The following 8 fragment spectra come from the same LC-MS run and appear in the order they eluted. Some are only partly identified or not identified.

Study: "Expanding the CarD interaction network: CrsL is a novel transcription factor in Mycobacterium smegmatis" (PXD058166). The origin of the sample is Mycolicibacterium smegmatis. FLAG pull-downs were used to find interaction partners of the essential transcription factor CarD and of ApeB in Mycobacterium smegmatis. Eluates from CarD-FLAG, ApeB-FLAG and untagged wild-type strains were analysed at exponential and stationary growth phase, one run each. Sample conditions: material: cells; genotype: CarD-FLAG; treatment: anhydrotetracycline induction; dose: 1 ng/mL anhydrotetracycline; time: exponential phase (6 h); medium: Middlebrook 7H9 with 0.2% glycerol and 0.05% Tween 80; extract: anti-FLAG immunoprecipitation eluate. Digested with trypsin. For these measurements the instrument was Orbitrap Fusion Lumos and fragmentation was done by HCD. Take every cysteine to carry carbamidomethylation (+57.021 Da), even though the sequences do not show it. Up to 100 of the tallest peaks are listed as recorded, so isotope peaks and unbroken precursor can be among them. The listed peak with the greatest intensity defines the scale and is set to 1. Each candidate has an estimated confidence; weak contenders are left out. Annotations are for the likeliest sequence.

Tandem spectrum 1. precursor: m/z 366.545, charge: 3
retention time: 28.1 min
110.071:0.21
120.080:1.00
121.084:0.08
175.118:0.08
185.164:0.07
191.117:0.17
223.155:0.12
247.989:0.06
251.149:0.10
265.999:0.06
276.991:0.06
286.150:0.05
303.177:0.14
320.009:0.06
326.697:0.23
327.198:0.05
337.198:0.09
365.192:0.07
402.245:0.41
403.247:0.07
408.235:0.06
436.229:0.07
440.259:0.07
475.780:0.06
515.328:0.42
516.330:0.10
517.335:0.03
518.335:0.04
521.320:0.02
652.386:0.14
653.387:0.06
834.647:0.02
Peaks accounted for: 175.118 y1, 303.177 y3, 402.245 y4, 515.328 y5, 652.386 y6, 326.697 y6²⁺, 440.259 y9²⁺, 475.780 y10²⁺, 286.150 y3-NH3, 191.117 a2, 223.155 internal LH-CO, 251.149 internal LH, 365.192 internal GGLH, 110.071 immonium H, 120.080 immonium F, 121.084 immonium F iso1, 327.198 y6²⁺ iso1, 403.247 y4 iso1, 516.330 y5 iso1, 517.335 y5 iso2, 653.387 y6 iso1
Assignment: FAGGLHIVAGR
How sure: confident, 99%

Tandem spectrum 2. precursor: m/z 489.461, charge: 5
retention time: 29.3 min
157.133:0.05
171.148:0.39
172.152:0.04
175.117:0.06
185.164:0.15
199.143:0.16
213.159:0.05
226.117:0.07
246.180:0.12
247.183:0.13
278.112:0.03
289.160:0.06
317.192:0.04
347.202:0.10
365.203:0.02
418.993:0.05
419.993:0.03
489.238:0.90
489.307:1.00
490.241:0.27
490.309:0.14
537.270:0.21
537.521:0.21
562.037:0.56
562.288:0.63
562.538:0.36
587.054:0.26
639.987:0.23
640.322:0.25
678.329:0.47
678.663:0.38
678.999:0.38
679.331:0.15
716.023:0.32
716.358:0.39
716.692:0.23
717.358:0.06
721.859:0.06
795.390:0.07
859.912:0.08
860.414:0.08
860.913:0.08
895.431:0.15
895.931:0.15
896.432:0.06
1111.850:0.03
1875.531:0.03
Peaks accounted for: 175.117 y1, 347.202 y3, 721.859 y13²⁺, 795.390 y14²⁺, 859.912 y15²⁺, 895.431 y16²⁺, 639.987 y17³⁺, 678.329 y18³⁺, 716.023 y19³⁺, 199.143 b2, 171.148 a2, 185.164 internal VL-CO, 213.159 internal VL, 172.152 a2 iso1, 640.322 y17³⁺ iso1, 678.663 y18³⁺ iso1, 678.999 y18³⁺ iso2, 679.331 y18³⁺ iso3, 716.358 y19³⁺ iso1, 716.692 y19³⁺ iso2, 860.414 y15²⁺ iso1, 860.913 y15²⁺ iso2, 895.931 y16²⁺ iso1, 896.432 y16²⁺ iso2
Assignment: VVVLDKAEFPRDKPCGDGLTAR
How sure: fairly confident, 90%

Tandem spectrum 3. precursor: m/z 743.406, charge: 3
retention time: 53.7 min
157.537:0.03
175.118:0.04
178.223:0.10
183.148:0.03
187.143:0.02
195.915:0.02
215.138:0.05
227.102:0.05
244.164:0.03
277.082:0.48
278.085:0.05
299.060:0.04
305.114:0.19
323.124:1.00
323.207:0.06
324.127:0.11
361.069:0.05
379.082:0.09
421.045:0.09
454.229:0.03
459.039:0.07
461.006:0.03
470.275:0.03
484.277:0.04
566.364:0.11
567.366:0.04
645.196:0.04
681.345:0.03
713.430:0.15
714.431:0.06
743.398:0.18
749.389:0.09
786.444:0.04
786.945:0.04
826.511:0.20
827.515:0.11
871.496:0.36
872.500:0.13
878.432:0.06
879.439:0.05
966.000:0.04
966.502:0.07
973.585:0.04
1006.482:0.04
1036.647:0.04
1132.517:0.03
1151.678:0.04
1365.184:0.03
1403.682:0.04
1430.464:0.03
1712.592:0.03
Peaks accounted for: 175.118 y1, 749.389 y7, 878.432 y8, 713.430 b7, 826.511 b8, 1036.647 b10, 1151.678 b11, 743.398 prec³⁺, 714.431 b7 iso1, 827.515 b8 iso1, 879.439 y8 iso1
Assignment: RTIAVTALPLDQAEGADIFAR
How sure: fairly confident, 90%

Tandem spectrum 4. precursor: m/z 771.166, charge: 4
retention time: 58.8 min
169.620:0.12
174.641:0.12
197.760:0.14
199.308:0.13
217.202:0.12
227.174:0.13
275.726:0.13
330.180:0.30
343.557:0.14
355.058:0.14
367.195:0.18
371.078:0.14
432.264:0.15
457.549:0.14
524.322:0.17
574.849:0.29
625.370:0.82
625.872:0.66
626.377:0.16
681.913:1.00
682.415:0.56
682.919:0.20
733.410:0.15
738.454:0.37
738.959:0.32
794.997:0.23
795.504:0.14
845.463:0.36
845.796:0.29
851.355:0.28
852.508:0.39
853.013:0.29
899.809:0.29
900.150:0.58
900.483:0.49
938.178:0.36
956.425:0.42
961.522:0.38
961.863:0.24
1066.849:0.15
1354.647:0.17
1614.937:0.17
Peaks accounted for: 432.264 y8²⁺, 524.322 y10²⁺, 574.849 y11²⁺, 625.370 y12²⁺, 681.913 y13²⁺, 738.454 y14²⁺, 794.997 y15²⁺, 852.508 y16²⁺, 845.463 y23³⁺, 899.809 y24³⁺, 733.410 y7-NH3, 367.195 b4-H2O, 227.174 internal II, 625.872 y12²⁺ iso1, 626.377 y12²⁺ iso2, 682.415 y13²⁺ iso1, 682.919 y13²⁺ iso2, 738.959 y14²⁺ iso1, 795.504 y15²⁺ iso1, 845.796 y23³⁺ iso1, 853.013 y16²⁺ iso1, 900.150 y24³⁺ iso1, 900.483 y24³⁺ iso2
Assignment: EAALYAEQCKDVDIIITTALIPGRPAPR
How sure: fairly confident, 90%

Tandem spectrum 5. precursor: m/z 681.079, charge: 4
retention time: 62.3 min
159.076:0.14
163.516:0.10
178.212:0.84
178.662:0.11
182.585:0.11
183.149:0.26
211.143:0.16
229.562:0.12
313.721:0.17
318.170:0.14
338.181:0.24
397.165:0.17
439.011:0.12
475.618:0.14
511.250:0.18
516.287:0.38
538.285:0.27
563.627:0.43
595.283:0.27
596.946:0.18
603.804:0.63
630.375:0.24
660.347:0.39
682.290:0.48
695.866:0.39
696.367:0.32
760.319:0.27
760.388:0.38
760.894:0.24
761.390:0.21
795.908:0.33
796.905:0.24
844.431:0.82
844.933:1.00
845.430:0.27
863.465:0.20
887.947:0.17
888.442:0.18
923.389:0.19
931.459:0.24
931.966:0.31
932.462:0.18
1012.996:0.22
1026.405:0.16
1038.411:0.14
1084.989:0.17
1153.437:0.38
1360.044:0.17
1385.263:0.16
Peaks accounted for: 538.285 y10²⁺, 603.804 y11²⁺, 660.347 y12²⁺, 695.866 y13²⁺, 760.388 y14²⁺, 795.908 y15²⁺, 844.431 y16²⁺, 887.947 y17²⁺, 931.459 y18²⁺, 1012.996 y19²⁺, 159.076 a2, 511.250 internal PEQGV, 696.367 y13²⁺ iso1, 760.894 y14²⁺ iso1, 761.390 y14²⁺ iso2, 844.933 y16²⁺ iso1, 845.430 y16²⁺ iso2, 888.442 y17²⁺ iso1, 931.966 y18²⁺ iso1, 932.462 y18²⁺ iso2
Assignment: DAPEQGVYSSPAEAIMAMDRGALSVR
How sure: fairly confident, 90%

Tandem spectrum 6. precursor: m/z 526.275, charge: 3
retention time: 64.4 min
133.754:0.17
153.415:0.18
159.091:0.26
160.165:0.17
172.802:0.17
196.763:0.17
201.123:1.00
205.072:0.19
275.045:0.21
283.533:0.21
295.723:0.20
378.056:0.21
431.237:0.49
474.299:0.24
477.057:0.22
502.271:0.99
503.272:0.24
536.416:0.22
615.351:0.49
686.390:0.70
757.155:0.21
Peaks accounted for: 431.237 y3, 502.271 y4, 615.351 y5, 686.390 y6, 201.123 a2, 159.091 immonium W, 503.272 y4 iso1
Assignment: DIWFETVAIAQQR
How sure: fairly confident, 90%

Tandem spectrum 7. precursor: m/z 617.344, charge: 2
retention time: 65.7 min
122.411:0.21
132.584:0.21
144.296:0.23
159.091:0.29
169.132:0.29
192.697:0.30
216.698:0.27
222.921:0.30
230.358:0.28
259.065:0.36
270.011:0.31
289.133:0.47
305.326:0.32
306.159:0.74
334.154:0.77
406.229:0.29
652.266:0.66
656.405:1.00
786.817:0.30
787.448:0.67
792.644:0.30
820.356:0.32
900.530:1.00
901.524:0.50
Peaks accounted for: 656.405 y6, 787.448 y7, 900.530 y8, 334.154 b2, 306.159 a2, 159.091 immonium W
Assignment: WFLMASPILR
How sure: fairly confident, 90%

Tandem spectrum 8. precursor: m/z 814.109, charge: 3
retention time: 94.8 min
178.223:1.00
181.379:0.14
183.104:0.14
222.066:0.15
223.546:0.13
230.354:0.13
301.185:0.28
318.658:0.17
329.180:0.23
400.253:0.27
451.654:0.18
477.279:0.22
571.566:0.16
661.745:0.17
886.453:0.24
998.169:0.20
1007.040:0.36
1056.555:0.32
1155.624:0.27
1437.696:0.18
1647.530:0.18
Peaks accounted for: 886.453 y7, 1056.555 y9, 1155.624 y10, 1007.040 y18²⁺, 329.180 b4, 301.185 a4
Assignment: GSALVPSWVAFAVVGLLEQHFGR
How sure: tentative, 60%